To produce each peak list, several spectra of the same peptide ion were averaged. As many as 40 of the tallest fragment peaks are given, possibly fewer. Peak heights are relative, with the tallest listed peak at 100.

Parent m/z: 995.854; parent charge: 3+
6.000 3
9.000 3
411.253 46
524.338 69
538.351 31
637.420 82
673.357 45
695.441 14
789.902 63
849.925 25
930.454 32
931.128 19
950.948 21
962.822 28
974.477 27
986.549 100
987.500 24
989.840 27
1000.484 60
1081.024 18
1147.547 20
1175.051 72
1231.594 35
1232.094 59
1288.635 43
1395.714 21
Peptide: VPTIILGMDVSHGSPGHSDVPSIAAVVSSR
Probability correct: 0.90
Not ruled out: nothing close
Mods: none
Chemical formula: C129H213N37O42S
Monoisotopic mass: 2984.5390 Da
Explained intensity: 78%
Backbone bonds with an ion: 10 of 29
Stretches of unproven order: P2-I4, G7-M8, D9-S11, H12-S14, P15-H17, S18-D19, P21-R30
Peak identities:
986.549,y(10)
637.420,b(6)
1175.051,y(24)(2+)
524.338,b(5)
789.902,y(16)(2+)
1000.484,b(20)(2+)
1232.094,y(25)(2+) M+1
411.253,b(4)
1231.594,y(25)(2+)
930.454,y(19)(2+)
538.351,int(PTIIL)
962.822,y(29)(3+)
989.840,p-H2O(3+)
849.925,b(17)(2+)
950.948,b(19)(2+)
1081.024,y(22)(2+)

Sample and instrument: The sample derives from Zea mays. Peptides were fragmented with CID.